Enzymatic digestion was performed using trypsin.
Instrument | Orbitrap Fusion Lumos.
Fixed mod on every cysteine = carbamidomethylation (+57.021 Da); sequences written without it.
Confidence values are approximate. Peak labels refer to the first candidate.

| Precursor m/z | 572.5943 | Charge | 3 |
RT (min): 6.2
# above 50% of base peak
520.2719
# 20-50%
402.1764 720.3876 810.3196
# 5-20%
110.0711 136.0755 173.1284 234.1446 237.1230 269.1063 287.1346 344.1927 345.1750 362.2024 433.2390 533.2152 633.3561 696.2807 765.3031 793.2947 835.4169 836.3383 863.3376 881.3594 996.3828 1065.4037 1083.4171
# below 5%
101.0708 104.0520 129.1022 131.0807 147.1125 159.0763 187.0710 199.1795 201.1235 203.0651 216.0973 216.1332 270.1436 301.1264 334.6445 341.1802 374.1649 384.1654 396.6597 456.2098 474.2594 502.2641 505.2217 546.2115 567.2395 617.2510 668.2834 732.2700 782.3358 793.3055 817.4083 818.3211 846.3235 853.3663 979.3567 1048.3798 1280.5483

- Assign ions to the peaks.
  147.11: y1+ +K
234.14: y2+ +S
362.20: y3+ +Q
433.24: y4+ +A
520.27: y5+ +S
633.36: y6+ +I
720.39: y7+ +S
835.42: y8+ +D
402.18: b3+ +TYH
533.22: b4+ +M
696.28: b5+ +Y
810.32: b6+ +N
881.36: b7+ +A
996.38: b8+ +D
1083.42: b9+ +S
129.10: y1-H2O+
216.13: y2-H2O+
344.19: y3-H2O+
345.18: y3-NH3+
502.26: y5-H2O+
817.41: y8-H2O+
384.17: b3-H2O+
793.29: b6-NH3+
396.66: b6-H2O++
979.36: b8-NH3+
1065.40: b9-H2O+
237.12: a2+
505.22: a4+
668.28: a5+
853.37: a7+
131.08: int SA-CO
159.08: int SA
173.13: int SI-CO
187.07: int AD
201.12: int SI
203.07: int DS
216.10: int QS
269.11: int HM
287.13: int SAQ
301.13: int YH
374.16: int SAQS
546.21: int HMYN
101.07: immonium Q
104.05: immonium M
110.07: immonium H
136.08: immonium Y

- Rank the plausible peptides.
  TYHMYNADSISAQSK 0.99

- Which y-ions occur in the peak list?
  y1, y2, y3, y4, y5, y6, y7 and y8.